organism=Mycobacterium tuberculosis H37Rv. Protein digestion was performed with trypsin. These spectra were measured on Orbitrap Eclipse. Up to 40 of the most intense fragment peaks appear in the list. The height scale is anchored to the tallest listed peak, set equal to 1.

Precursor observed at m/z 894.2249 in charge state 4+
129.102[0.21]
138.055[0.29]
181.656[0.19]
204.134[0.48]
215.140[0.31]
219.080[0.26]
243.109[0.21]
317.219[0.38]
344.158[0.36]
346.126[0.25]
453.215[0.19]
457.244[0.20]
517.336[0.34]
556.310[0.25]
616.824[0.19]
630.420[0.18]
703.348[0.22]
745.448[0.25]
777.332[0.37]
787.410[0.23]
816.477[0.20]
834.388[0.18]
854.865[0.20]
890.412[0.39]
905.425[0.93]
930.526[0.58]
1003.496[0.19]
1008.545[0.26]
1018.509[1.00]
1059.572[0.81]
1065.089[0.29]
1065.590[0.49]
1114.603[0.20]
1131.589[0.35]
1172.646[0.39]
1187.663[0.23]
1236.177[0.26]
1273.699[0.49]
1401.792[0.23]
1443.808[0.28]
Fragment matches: 204.134 -> y2; 317.219 -> y3; 517.336 -> y5; 630.420 -> y6; 745.448 -> y7; 816.477 -> y8; 930.526 -> y9; 1059.572 -> y10; 1172.646 -> y11; 1273.699 -> y12; 1443.808 -> y14; 1114.603 -> y21^2+; 703.348 -> b6; 834.388 -> b7; 905.425 -> b8; 453.215 -> b8^2+; 1018.509 -> b9; 1131.589 -> b10; 616.824 -> b11^2+; 787.410 -> b15^2+; 129.102 -> y1-18; 215.140 -> LT internal; 219.080 -> AM[Oxidation] internal; 243.109 -> GGQ internal; 344.158 -> TGGQ internal; 346.126 -> SEE internal
Top candidate: KAM[Oxidation]LQDMAILTGGQVISEEVGLTLENADLSLLGK
Match confidence: probable
PTMs: oxidation on M3
Formula: C154H265N39O53S2
Monoisotopic mass: 3572.8681 Da
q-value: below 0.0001
Species: Mycobacterium tuberculosis
Observed mass: 3572.870 Da
Residues whose order the peaks leave open: K1-D6, Q14-V15, I16-V20, G21-L22, S30-L31, G33-K34